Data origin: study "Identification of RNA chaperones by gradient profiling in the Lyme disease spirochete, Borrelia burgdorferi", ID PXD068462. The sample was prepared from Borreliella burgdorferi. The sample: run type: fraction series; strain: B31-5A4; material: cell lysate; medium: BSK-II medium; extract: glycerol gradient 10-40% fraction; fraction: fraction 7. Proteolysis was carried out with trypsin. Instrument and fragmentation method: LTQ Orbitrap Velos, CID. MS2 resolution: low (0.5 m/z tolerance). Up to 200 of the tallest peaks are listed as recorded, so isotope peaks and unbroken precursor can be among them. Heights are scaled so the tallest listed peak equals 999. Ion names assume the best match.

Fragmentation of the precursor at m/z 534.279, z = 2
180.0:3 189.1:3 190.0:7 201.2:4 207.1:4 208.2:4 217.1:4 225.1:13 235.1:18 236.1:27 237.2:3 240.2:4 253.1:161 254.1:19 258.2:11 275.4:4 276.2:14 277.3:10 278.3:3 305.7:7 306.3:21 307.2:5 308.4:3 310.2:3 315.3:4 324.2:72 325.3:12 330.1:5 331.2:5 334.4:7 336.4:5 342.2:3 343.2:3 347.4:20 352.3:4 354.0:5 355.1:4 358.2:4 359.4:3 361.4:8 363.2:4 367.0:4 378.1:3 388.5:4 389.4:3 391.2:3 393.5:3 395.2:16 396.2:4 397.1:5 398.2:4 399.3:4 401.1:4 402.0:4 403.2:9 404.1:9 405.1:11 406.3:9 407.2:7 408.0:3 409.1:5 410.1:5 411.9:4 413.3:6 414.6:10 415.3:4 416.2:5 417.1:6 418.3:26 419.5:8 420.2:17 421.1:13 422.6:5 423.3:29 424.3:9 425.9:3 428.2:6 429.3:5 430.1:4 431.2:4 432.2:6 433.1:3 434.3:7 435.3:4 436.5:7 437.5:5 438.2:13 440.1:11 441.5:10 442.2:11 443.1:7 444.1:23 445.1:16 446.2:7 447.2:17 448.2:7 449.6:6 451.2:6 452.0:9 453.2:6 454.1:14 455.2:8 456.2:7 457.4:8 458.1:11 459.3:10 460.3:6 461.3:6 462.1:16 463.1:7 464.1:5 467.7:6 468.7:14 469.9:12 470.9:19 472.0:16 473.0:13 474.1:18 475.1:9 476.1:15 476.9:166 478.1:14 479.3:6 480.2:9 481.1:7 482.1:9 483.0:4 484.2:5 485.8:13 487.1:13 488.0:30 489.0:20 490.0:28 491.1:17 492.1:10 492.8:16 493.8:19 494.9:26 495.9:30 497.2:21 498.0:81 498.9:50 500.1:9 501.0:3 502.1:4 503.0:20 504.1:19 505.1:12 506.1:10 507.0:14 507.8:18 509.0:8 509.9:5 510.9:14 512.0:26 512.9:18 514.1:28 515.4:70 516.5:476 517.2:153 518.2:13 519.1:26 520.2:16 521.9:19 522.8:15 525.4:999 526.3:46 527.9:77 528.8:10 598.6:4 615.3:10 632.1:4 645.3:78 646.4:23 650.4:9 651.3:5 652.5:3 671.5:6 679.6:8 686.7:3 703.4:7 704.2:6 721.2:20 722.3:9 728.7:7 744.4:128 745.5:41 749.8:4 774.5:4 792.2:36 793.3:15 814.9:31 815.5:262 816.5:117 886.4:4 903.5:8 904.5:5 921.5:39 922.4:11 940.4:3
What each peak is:
418.3,y4
645.3,y6
744.4,y7
815.5,y8
476.9,y9++
253.1,b2
324.2,b3
423.3,b4
721.2,b7
921.5,b9
236.1,b2-NH3
525.4,precursor-H2O++
424.3,b4 iso1
646.4,y6 iso1
722.3,b7 iso1
745.5,y7 iso1
816.5,y8 iso1
922.4,b9 iso1
Candidates, best first:
#1 DHAVNLAAEK | 99%
Elemental formula: C45H74N14O16 | Monoisotopic mass: 1066.5407 Da | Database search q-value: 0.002 | Source protein: Chaperonin GroEL (groEL, P0C923) | Protein's organism: Borreliella burgdorferi | Observed mass: 1066.543 Da | Cleavage: one end was not made by the enzyme | Residues whose order the peaks leave open: N5-L6, A8-E9